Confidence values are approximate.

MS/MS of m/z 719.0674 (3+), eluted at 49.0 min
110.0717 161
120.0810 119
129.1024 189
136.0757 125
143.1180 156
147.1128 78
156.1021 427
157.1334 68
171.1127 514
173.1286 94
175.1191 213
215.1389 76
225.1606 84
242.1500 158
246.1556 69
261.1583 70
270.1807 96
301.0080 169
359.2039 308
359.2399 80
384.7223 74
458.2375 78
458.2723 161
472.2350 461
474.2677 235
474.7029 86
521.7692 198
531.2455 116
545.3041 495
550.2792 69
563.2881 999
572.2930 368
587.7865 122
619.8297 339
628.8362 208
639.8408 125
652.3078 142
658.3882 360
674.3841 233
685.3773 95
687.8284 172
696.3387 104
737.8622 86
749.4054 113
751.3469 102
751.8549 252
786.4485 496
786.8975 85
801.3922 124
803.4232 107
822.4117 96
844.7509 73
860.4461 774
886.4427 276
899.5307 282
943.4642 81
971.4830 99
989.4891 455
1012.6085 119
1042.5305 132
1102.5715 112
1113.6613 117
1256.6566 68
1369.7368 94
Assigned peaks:
  175.12 y1
  359.20 y3
  458.27 y4
  545.30 y5
  658.39 y6
  786.45 y7
  899.53 y8
  1012.61 y9
  1113.66 y10
  943.46 b7
  472.24 b7 2+
  1042.53 b8
  521.77 b8 2+
  572.29 b9 2+
  1256.66 b10
  628.84 b10 2+
  1369.74 b11
  685.38 b11 2+
  749.41 b12 2+
  384.72 y7-H2O 2+
  563.29 b9-H2O 2+
  619.83 b10-H2O 2+
  215.14 int(TL)
  242.15 int(LQ)
  110.07 imm H
Ranking: {"HPEHLEK[Lactyl]VTLLQISVPSR": "probable, 90%"}
Calculated mass: 2154.1797 Da; Bonds covered: 10 of 17; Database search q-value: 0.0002; From protein: Uncharacterized protein LOC113202601 (LOC113202601, A0A6J1S1K6); Residues the ladder does not order: H1-K7, P16-S17

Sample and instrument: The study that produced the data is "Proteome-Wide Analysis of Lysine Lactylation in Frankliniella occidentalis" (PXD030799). organism=Frankliniella sp. BIOUG14947-G11. The protein sample was treated with trypsin for digestion. Mass spectrometer Q Exactive HF, fragmentation HCD.